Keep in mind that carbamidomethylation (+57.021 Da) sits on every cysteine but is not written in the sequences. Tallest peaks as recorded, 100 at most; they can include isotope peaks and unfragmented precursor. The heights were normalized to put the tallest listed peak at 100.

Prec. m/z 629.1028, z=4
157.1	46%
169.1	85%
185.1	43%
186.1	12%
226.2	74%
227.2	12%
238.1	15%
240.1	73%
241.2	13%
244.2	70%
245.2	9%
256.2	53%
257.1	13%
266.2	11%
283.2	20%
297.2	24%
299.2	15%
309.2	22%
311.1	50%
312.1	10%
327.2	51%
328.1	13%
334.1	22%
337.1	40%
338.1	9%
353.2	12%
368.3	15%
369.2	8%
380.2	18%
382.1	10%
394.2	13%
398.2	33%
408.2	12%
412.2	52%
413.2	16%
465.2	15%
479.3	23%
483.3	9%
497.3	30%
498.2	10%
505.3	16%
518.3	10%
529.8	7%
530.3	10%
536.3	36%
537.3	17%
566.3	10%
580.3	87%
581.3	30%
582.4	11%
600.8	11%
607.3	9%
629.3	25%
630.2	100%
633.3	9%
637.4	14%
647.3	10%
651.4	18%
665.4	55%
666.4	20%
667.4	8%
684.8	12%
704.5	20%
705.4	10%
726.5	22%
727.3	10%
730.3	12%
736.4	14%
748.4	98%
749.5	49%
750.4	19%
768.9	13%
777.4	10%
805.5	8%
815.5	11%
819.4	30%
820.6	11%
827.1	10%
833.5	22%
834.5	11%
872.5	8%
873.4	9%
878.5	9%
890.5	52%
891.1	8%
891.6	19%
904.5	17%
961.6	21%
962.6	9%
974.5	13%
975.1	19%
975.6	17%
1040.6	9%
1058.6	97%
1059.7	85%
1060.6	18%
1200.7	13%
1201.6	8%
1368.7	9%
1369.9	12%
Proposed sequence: SPAAAPAPAKAEPAPKPAAAPAPAPAPK
P(correct): 0.99
Monoisotopic mass: 2512.3802 Da
Mass error: +0.8 ppm
Explained intensity: 47%
Bonds covered: 16 of 27
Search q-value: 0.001
Protein's organism: Chlamydomonas reinhardtii
Fragment assignments:
a2+	157.1
b2+	185.1
y2-H2O+	226.2
b3-H2O+	238.1
y2+	244.2
b3+	256.2
y3-H2O+	297.2
a4+	299.2
b4+	327.2
b5-H2O+	380.2
y4-H2O+	394.2
b5+	398.2
y4+	412.2
y4+ iso1	413.2
y5-H2O+	465.2
y5+	483.3
y12++	529.8
b7+	566.3
y6+	580.3
y6+ iso1	581.3
y7-H2O+	633.3
y7+	651.4
y16++	726.5
y8+	748.4
y8+ iso1	749.5
b17++ or y26+++	777.4
y9+	819.4
y9+ iso1	820.6
y10-H2O+	872.5
y10-NH3+	873.4
y10+	890.5
y11+	961.6
y11+ iso1	962.6
y21++	974.5
y12-H2O+	1040.6
y12+	1058.6

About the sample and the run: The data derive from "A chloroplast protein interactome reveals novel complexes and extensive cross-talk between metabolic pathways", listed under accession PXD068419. The material is from Chlamydomonas reinhardtii. The protease used was trypsin. Mass spectrometer used: Orbitrap Fusion Lumos. Fragment masses are of low resolution, good to about 0.5 m/z.